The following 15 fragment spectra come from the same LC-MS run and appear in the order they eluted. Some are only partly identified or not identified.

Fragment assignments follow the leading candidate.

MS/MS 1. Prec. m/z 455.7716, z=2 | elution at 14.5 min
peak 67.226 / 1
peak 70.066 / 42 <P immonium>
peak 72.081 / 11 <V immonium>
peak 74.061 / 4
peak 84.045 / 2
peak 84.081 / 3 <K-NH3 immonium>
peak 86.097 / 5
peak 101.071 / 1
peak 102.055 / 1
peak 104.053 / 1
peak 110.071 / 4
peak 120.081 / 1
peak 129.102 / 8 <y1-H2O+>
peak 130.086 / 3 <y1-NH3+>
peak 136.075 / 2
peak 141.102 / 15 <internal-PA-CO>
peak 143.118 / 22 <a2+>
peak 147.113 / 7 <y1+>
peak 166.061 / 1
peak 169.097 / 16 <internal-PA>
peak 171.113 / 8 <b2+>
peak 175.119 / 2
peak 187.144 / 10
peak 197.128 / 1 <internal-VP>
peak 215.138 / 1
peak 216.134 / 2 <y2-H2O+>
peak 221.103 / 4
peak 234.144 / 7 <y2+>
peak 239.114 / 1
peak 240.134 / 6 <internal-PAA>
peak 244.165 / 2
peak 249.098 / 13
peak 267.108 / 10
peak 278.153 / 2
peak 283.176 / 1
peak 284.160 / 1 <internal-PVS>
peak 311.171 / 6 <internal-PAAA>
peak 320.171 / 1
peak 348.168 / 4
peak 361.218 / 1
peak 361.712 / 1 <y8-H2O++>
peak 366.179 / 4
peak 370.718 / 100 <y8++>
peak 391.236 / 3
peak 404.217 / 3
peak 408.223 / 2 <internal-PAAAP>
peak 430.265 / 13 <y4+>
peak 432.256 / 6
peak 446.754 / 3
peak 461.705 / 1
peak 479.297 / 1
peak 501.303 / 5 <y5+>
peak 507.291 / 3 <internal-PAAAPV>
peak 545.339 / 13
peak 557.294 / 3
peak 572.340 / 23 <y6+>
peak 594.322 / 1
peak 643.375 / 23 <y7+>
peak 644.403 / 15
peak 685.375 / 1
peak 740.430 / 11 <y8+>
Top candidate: AVPAAAPVSK
Probability correct: 99%
Share of listed intensity explained: 72%
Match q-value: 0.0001
Apparently also in the isolation window: EHVLAVSR (2+, m/z 455.76): 175.119 y1+, 267.108 b2+, 361.218 y3+, 366.179 b3+, 432.256 y4+, 545.339 y5+

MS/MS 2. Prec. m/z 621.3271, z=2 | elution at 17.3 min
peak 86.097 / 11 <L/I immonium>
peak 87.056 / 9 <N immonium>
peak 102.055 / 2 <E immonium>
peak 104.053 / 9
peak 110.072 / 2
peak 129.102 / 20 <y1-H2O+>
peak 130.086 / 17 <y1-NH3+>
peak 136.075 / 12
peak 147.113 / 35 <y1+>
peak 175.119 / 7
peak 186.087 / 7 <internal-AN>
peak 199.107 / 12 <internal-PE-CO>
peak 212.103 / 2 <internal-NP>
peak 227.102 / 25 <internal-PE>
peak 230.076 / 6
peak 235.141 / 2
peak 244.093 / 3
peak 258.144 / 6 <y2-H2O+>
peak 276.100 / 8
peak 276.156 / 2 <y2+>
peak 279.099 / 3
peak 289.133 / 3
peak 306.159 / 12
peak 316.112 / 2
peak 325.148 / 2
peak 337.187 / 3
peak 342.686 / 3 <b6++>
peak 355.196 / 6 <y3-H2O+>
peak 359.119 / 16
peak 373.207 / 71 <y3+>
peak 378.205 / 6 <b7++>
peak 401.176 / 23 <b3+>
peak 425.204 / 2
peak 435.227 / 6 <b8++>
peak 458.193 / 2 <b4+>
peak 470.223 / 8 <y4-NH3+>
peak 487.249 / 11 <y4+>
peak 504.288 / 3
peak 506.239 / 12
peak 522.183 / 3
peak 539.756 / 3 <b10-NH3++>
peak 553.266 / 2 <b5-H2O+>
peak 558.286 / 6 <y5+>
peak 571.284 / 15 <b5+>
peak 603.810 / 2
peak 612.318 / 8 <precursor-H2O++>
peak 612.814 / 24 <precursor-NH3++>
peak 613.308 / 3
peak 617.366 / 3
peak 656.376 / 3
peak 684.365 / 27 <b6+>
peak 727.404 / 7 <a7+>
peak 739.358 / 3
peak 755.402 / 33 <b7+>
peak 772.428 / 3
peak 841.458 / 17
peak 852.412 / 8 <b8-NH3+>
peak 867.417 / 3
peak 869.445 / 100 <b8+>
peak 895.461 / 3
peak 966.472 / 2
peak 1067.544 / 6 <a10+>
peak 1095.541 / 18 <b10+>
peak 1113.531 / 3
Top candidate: REDGLIANPEK
Probability correct: 99%
Share of listed intensity explained: 78%
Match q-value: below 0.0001

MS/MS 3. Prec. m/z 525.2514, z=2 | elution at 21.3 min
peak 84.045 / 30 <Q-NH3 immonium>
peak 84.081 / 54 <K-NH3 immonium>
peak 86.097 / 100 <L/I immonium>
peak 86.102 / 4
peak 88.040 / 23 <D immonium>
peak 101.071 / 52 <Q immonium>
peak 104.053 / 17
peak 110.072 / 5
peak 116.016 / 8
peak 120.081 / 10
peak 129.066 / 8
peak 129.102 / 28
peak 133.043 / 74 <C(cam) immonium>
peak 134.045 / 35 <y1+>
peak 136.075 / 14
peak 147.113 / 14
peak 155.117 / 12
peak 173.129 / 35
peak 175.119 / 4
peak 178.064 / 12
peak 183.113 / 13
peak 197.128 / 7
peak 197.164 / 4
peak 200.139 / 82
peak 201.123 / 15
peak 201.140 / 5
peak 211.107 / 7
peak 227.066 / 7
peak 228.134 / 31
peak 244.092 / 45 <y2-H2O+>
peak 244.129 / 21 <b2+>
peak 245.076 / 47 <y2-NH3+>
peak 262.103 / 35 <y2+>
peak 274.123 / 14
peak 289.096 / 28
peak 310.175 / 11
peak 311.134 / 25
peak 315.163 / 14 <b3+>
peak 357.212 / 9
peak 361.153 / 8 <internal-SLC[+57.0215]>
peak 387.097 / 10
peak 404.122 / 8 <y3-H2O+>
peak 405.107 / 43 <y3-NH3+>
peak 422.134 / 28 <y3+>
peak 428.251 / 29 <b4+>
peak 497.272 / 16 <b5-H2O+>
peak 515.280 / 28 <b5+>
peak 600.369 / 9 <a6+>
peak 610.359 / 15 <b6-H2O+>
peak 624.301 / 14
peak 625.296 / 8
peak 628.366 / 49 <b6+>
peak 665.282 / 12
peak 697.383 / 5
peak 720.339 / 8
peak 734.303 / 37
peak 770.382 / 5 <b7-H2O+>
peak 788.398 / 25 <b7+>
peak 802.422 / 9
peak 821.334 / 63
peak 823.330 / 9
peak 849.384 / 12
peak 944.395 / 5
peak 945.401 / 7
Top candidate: KDALSLC[+57.0215]QD
Probability correct: 99%
Share of listed intensity explained: 56%
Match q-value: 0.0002

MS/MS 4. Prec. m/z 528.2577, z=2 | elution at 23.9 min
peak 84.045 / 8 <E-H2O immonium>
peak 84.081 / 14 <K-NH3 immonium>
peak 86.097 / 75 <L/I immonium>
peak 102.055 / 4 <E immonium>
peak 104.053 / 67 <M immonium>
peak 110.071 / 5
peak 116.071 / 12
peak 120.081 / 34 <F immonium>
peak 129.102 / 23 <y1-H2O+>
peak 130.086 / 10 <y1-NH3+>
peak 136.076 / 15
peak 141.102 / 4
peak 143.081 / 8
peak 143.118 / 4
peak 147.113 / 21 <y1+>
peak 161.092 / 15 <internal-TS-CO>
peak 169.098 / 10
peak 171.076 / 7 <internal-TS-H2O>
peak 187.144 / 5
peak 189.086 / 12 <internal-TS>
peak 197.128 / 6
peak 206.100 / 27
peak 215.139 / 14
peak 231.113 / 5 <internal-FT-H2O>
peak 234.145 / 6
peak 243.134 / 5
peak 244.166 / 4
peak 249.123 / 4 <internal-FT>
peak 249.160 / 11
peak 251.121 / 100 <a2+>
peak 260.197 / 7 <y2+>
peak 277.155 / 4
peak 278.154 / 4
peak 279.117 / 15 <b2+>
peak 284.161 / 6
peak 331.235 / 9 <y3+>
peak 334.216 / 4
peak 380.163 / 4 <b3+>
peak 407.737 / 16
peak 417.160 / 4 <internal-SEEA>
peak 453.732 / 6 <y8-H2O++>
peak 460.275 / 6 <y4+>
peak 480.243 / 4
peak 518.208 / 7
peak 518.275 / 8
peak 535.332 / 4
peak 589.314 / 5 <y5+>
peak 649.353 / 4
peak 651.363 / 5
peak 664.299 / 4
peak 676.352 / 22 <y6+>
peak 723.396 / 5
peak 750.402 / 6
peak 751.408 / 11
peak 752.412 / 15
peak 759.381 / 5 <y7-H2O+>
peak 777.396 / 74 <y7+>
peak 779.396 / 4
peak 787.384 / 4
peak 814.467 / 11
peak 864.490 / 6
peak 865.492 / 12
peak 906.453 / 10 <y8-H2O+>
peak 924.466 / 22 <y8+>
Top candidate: MFTSEEALK
Probability correct: 99%
Share of listed intensity explained: 68%
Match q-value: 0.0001

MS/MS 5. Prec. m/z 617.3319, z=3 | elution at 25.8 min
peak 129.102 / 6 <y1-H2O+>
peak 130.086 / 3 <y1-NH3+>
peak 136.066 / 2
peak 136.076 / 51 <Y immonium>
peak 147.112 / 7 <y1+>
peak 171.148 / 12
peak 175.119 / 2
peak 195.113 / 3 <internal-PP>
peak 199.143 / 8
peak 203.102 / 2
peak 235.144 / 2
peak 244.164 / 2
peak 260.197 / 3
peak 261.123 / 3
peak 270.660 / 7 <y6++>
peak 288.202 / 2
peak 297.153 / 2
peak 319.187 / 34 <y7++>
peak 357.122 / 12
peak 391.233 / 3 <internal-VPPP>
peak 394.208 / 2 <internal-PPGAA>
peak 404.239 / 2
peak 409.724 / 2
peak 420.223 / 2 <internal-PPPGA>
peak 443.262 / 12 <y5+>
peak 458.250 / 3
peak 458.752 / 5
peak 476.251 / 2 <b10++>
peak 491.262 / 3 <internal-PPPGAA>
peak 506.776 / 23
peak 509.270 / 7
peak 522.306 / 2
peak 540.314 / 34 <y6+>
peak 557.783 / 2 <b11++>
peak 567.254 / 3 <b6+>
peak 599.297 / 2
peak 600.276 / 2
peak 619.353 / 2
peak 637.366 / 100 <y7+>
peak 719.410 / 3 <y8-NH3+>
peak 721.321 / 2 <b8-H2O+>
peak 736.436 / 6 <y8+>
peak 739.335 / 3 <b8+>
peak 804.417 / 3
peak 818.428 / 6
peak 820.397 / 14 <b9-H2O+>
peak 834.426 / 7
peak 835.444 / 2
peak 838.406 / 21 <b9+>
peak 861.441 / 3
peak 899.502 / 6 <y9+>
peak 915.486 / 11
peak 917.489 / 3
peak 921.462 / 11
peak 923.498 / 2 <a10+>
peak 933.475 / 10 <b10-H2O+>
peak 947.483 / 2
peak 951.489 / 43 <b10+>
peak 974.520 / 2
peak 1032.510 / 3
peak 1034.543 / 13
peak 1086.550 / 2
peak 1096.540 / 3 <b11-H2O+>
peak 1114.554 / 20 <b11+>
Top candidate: EATGAHATVIYVPPPGAAK
Probability correct: 99%
Share of listed intensity explained: 70%
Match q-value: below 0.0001

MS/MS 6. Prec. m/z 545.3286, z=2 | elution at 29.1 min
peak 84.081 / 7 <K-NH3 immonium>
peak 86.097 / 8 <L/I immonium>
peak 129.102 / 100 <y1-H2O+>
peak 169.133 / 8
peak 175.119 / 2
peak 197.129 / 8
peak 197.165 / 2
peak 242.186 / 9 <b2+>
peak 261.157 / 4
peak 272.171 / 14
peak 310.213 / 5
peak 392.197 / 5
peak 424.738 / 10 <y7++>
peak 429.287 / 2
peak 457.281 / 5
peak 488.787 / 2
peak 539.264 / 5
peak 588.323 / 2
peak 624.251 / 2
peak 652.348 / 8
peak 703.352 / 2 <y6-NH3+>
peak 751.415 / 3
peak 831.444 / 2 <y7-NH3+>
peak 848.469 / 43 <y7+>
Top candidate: KLKETTELK
Probability correct: 60%

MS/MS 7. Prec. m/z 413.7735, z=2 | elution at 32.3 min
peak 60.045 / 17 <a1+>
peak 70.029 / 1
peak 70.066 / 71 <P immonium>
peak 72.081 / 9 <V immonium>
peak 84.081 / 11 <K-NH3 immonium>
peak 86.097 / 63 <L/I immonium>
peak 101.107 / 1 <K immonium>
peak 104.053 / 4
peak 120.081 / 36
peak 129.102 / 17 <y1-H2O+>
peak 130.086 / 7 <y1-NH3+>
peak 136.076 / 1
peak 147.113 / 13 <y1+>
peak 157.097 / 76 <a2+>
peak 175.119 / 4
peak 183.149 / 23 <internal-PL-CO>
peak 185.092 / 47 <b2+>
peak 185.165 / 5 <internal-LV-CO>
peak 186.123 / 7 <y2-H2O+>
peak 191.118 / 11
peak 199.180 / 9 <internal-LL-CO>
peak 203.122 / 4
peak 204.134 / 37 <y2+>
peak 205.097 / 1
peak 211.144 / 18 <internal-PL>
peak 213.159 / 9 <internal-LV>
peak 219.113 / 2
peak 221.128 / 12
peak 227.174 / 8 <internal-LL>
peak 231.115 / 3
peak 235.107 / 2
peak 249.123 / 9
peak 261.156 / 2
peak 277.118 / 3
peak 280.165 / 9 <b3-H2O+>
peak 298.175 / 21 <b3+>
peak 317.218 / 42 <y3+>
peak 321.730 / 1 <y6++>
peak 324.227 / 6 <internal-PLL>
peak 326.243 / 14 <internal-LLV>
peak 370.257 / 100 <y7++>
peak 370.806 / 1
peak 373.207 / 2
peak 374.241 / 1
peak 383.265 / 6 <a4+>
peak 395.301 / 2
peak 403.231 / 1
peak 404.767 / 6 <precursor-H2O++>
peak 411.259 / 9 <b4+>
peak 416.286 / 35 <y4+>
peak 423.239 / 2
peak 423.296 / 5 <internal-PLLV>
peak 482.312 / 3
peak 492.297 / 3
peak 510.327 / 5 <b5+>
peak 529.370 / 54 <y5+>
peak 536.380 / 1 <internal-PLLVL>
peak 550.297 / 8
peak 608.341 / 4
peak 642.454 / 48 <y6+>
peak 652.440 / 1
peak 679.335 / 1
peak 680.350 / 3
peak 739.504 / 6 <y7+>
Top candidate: SPLLVLGK
Probability correct: 99%
Share of listed intensity explained: 86%
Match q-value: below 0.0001

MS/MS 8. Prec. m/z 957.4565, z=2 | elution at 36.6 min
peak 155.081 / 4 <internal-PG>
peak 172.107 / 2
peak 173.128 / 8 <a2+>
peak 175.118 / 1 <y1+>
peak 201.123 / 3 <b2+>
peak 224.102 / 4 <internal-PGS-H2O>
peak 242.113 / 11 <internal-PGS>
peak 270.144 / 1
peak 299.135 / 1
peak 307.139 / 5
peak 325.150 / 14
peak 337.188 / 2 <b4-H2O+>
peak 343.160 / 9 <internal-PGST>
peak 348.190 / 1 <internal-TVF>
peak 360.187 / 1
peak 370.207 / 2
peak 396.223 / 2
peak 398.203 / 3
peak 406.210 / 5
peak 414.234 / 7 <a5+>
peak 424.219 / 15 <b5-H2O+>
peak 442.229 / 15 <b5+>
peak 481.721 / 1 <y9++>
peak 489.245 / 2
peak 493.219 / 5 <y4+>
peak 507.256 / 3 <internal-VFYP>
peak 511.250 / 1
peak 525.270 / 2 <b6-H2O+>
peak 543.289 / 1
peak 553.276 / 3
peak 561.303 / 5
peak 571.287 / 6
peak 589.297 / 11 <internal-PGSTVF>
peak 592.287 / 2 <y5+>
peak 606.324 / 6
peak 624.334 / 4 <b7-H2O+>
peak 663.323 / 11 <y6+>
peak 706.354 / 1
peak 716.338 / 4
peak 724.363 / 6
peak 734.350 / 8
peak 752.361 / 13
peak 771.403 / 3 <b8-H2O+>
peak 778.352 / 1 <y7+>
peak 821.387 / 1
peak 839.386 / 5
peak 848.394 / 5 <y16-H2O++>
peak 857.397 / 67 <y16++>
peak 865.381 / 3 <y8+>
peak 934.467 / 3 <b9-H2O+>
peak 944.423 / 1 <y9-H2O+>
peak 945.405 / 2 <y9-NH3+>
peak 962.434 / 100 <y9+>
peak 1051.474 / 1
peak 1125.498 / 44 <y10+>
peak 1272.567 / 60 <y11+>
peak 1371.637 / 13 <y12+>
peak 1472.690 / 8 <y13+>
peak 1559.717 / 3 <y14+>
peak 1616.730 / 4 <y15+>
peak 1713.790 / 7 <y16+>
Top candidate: SIPGSTVFYPSDAVSC[+57.0215]AR
Probability correct: 99%
Share of listed intensity explained: 82%
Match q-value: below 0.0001

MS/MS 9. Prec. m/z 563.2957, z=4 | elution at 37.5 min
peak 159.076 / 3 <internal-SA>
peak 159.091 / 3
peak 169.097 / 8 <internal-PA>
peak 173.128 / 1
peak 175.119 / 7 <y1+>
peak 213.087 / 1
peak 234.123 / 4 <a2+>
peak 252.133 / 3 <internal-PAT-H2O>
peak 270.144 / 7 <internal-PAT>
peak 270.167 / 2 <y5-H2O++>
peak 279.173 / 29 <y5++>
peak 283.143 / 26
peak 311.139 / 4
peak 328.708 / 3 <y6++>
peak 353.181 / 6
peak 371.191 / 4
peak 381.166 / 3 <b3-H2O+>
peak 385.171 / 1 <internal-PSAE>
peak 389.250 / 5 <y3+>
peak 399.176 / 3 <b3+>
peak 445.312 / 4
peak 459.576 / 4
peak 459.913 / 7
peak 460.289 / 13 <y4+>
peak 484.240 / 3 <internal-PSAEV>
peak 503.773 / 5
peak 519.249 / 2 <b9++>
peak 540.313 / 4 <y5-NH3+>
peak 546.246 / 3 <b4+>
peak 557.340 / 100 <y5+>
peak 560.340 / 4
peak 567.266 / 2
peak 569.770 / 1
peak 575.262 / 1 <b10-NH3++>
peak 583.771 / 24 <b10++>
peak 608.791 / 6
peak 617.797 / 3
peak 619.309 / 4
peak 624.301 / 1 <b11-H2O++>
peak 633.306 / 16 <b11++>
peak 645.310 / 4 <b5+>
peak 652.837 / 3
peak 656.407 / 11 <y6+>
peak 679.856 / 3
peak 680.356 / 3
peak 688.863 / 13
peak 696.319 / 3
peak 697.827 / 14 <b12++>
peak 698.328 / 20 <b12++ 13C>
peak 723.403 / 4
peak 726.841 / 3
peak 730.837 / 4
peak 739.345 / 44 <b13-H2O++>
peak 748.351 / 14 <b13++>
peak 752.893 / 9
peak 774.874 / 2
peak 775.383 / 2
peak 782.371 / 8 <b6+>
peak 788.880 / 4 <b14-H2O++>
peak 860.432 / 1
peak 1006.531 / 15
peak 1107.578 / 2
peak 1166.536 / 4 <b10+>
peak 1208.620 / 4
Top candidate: NFHFVHPSAEVETVVPATIR
Probability correct: 99%
Share of listed intensity explained: 70%
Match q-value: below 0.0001

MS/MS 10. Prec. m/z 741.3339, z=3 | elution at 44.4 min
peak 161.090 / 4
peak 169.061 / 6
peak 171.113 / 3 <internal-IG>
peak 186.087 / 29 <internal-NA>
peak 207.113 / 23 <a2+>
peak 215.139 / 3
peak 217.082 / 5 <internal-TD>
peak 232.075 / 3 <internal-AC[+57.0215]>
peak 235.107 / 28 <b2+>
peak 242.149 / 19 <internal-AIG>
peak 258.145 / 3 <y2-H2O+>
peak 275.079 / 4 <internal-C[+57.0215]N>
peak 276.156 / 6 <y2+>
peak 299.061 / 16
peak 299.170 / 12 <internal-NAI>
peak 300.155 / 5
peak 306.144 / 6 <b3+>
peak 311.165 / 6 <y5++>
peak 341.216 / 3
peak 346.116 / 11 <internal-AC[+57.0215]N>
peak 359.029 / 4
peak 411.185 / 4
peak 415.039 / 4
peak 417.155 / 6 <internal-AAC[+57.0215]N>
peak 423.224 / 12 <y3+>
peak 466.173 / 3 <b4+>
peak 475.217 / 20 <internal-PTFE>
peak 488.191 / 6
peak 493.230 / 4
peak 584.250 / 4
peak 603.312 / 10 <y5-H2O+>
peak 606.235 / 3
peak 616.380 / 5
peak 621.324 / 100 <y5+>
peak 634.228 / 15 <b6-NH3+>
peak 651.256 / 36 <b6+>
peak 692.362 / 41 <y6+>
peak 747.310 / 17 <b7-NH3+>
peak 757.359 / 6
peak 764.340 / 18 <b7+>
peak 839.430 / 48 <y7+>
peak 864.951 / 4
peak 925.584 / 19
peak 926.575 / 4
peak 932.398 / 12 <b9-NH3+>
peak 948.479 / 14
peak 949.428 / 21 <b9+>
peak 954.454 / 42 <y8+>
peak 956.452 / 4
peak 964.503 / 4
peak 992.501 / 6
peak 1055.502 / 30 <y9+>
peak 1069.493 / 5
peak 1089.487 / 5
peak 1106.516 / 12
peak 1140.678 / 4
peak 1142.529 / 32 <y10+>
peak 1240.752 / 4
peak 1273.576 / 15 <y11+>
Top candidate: YAAC[+57.0215]NAIGQMSTDFAPTFEK
Probability correct: 99%
Share of listed intensity explained: 80%
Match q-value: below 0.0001

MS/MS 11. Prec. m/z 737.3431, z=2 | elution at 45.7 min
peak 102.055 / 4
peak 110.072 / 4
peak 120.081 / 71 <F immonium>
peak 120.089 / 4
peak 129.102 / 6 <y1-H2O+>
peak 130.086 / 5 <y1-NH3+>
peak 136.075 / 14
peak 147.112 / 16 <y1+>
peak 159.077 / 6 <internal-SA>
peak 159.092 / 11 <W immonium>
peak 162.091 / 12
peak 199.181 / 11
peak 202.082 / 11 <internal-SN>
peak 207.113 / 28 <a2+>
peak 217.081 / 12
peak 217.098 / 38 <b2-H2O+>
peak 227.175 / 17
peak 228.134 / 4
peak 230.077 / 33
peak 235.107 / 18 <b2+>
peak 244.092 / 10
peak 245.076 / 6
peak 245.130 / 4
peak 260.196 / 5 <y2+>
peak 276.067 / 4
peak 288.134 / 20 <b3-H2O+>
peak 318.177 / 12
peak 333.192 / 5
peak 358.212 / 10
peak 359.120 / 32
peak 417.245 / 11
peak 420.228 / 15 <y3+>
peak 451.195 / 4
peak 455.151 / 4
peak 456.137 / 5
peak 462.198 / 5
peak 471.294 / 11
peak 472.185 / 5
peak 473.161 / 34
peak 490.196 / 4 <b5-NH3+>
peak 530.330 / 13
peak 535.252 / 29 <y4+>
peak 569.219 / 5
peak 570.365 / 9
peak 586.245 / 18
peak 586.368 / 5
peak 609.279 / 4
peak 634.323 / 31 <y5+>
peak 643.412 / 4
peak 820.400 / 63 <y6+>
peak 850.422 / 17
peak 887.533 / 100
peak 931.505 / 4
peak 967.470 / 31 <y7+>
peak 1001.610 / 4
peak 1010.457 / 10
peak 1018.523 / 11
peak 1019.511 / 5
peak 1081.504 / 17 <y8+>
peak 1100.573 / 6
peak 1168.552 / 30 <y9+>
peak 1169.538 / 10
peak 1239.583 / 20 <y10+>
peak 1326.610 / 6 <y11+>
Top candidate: FSASNFWVDC[+57.0215]IK
Probability correct: 99%
Share of listed intensity explained: 49%
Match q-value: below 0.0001

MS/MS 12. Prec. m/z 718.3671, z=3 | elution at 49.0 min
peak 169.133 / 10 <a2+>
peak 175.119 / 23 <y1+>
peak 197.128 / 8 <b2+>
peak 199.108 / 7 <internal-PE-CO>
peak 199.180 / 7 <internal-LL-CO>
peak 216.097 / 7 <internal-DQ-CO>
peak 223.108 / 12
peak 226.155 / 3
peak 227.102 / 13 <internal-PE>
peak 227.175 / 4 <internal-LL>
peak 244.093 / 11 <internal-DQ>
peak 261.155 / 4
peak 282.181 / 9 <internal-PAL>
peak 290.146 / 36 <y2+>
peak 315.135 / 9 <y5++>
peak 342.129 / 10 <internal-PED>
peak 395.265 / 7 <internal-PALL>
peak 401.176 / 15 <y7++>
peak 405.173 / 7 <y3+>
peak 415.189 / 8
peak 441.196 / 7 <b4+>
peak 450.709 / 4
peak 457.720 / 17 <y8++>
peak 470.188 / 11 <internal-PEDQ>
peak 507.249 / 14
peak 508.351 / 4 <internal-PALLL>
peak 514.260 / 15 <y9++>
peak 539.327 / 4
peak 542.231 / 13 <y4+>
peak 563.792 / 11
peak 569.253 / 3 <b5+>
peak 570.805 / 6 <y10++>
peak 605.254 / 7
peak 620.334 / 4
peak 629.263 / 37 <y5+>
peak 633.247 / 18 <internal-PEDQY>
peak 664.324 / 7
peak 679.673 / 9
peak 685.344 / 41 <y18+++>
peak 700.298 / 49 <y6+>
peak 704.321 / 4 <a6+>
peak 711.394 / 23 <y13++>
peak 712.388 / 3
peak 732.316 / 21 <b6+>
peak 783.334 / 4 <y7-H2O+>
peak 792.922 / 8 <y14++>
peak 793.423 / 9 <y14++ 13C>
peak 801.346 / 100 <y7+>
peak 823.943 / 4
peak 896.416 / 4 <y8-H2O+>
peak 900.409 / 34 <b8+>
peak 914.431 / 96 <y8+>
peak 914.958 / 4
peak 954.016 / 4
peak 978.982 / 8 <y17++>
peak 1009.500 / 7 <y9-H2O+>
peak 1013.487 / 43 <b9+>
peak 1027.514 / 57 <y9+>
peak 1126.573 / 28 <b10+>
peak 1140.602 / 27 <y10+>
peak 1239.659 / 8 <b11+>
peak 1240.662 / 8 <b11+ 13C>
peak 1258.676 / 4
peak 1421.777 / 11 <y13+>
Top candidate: VPEDQYPALLLLTASHDDR
Probability correct: 90%
Next best: PVEDQYPALLLLTASHDDR, probability 5%
The order of two neighbouring residues is in doubt.
Share of listed intensity explained: 89%
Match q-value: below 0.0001

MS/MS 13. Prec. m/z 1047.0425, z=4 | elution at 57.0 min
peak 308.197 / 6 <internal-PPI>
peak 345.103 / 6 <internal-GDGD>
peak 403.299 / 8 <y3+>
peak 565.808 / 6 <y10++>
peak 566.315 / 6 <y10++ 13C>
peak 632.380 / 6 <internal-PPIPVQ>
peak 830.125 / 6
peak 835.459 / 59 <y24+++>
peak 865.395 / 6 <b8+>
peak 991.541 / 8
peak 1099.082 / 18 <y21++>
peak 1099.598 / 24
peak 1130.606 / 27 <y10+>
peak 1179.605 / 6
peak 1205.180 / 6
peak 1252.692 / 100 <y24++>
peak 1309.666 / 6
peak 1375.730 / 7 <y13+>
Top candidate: TVYSDADILLGDGDFVPPIPVQPLVSTSSAPGTLEDDKKK
Probability correct: 60%

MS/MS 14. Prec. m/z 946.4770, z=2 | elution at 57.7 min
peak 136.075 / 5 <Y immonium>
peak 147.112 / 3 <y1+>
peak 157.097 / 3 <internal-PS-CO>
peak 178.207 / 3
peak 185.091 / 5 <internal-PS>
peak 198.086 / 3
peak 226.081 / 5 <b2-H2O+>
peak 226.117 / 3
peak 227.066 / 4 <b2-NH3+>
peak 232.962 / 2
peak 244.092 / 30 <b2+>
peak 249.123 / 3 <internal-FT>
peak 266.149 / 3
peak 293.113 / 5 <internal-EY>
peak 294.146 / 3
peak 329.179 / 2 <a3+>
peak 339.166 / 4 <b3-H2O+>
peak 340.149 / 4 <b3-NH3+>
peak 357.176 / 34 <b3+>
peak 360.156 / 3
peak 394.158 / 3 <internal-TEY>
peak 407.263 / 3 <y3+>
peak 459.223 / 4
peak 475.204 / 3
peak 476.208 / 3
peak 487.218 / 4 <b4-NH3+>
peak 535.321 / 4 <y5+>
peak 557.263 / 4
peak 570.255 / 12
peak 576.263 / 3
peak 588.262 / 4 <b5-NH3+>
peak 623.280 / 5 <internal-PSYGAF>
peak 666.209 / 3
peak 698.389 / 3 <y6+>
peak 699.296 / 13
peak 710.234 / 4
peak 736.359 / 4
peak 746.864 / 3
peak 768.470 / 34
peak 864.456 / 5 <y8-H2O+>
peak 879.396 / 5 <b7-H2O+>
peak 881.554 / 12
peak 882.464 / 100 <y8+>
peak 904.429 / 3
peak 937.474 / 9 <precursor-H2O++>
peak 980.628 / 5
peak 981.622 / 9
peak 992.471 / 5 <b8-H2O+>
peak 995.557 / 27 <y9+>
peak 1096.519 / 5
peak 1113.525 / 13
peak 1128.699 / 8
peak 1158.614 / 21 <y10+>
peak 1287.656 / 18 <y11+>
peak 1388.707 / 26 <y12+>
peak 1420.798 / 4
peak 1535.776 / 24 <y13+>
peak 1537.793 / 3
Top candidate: QDIFTEYIPSYGAFLK
Probability correct: 99%
Share of listed intensity explained: 68%
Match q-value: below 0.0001

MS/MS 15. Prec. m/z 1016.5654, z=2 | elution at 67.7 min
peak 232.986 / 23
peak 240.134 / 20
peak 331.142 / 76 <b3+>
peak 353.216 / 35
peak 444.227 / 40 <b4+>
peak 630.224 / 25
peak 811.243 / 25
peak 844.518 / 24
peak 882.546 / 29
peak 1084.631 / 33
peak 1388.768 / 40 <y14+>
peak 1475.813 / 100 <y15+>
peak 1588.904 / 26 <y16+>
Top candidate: IGC[+57.0215]LLSGGLDSSLIAALLMK
Probability correct: 60%

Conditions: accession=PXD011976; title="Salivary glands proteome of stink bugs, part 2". Sample: Nezara viridula. Salivary gland proteomes of two phytophagous stink bugs, the invasive brown marmorated stink bug and the native southern green stink bug, were characterised by LC-MS/MS to compare salivary protein functions relevant to plant-insect interactions. This part of the dataset holds the southern green stink bug sample. Conditions of this sample: material: salivary glands; sex and stage: mature female; extract: soluble protein extract, trypsin digest. The proteins underwent trypsin digestion. Mass spectrometer: Q Exactive Plus.